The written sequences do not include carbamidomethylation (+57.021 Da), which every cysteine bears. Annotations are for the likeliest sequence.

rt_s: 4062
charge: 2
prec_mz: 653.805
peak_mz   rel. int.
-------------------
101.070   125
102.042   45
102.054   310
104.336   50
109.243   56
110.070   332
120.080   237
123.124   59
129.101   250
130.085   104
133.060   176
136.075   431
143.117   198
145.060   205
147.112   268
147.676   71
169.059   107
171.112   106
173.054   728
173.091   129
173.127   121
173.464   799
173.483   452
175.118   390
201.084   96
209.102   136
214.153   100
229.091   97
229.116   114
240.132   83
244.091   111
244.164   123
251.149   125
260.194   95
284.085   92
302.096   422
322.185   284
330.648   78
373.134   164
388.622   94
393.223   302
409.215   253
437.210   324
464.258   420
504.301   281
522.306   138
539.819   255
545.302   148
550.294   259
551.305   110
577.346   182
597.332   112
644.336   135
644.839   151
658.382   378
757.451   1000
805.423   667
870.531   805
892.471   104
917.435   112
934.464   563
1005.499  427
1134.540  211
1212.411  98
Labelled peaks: imm(E) 102.05, imm(F) 120.08, a1 145.06, b1 173.05, y1 175.12, b2-H2O 284.09, b2 302.10, y2 322.19, b3 373.13, y3 393.22, y4 464.26, y5 577.35, y7 805.42, y8-NH3 917.44, y8 934.46, y9 1005.50, y10 1134.54
Best hit: (+43.01)-EEAENNLAAFR
Estimated confidence: high
Mods: carbamylation on the N-terminus; Elemental formula: C54H83N17O21; Calculated mass: 1305.5949 Da; Intensity explained: 37%; Bonds covered: 9 of 10; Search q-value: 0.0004; Neutral mass: 1305.595 Da; Order not fixed by the main ion series: none

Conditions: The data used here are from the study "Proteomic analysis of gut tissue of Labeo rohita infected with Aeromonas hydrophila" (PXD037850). Source species: Labeo rohita. The sample: material: intestine tissue; treatment: vehicle (PBS injection); time: 48 hours post infection. The enzyme used for digestion was trypsin. Instrument: Orbitrap Fusion; fragmentation: HCD.